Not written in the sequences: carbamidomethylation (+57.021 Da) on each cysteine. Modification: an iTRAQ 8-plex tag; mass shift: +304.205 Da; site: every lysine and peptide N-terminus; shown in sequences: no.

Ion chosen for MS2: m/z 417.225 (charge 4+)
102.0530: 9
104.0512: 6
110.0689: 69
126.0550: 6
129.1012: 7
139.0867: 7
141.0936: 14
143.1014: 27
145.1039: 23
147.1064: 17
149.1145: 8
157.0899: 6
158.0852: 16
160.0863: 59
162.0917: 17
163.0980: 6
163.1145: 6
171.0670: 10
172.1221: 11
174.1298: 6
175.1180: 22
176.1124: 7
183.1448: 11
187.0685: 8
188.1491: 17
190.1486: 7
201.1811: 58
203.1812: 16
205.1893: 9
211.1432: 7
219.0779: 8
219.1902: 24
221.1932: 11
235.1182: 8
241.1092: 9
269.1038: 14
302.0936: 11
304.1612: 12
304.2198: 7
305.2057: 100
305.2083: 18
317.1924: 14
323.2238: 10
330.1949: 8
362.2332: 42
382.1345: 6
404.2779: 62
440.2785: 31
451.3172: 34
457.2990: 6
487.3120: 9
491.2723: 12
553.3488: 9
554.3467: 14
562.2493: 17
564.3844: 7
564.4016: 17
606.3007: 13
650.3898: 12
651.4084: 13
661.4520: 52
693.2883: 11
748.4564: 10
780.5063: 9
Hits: {"GEDMMHPLK": 0.99}
PTMs: only the fixed ones
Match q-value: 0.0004
Measured neutral mass: 1664.871 Da
Order not shown by the fragments: M4-H6
Peak labels: 104.05 -> imm(M); 110.07 -> imm(H); 362.23 -> b1; 451.32 -> y1; 491.27 -> b2; 564.40 -> y2; 606.30 -> b3; 661.45 -> y3

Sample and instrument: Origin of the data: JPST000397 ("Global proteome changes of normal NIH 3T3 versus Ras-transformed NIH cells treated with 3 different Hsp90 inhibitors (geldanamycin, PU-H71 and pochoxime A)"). The sample was obtained from Mus musculus. An isogenic pair of normal and Ras-transformed NIH-3T3 mouse fibroblasts was used to test how three chemically different Hsp90 inhibitors (geldanamycin, PU-H71, pochoxime A) change the proteome, and whether transformed cells are more sensitive. Cells were treated at IC25 doses or with DMSO for 24 h, and the eight conditions were multiplexed with iTRAQ 8-plex in three biological experiments, each fractionated before LC-MS/MS. Recorded for this sample: material: cultured fibroblast cells; time: 24 h treatment; medium: DMEM with 10% fetal bovine serum; mixed in run: normal NIH-3T3 and Ras-transformed NIH-3T3 cells treated with vehicle (DMSO), geldanamycin, PU-H71 or pochoxime A. The protease here was trypsin. Data were collected on TripleTOF 5600.